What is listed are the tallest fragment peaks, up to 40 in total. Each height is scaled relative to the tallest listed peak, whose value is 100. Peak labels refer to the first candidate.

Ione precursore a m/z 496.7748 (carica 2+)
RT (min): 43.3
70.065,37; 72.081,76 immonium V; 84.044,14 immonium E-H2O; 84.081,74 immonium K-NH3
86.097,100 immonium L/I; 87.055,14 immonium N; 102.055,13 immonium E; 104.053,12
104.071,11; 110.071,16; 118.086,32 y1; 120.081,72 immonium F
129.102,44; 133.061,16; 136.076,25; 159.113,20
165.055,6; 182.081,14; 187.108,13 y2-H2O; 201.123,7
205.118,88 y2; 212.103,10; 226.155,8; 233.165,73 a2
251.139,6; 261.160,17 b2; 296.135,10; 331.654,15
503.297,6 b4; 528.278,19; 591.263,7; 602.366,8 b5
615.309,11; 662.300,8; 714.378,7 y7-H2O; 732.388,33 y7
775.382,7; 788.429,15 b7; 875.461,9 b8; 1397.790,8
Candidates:
1) FLKNVGESV, probability 0.99
PTMs: none | Chemical formula: C45H73N11O14 | Error: +1.2 ppm | Intensity explained: 68% | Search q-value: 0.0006 | Protein match: Sequestosome-1 (SQSTM1, Q13501) | Order not fixed by the main ion series: F1-L2, K3-N4, G6-E7

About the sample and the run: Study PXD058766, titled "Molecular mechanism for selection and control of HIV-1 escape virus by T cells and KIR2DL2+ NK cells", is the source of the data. The study's record names Homo sapiens and Human immunodeficiency virus 1. Experimental condition: strain: CD4.221-C*12:02; material: B lymphoblastoid cells; treatment: HIV-1 NL4-3 PolV472A infection; genotype: virus Pol V472A mutant; time: 3 days post infection; extract: HLA class I peptides (W6/32 immunoprecipitation); fraction: odd fraction pool. Note that the peptides were measured with no protease digestion. Recorded on Q Exactive HF.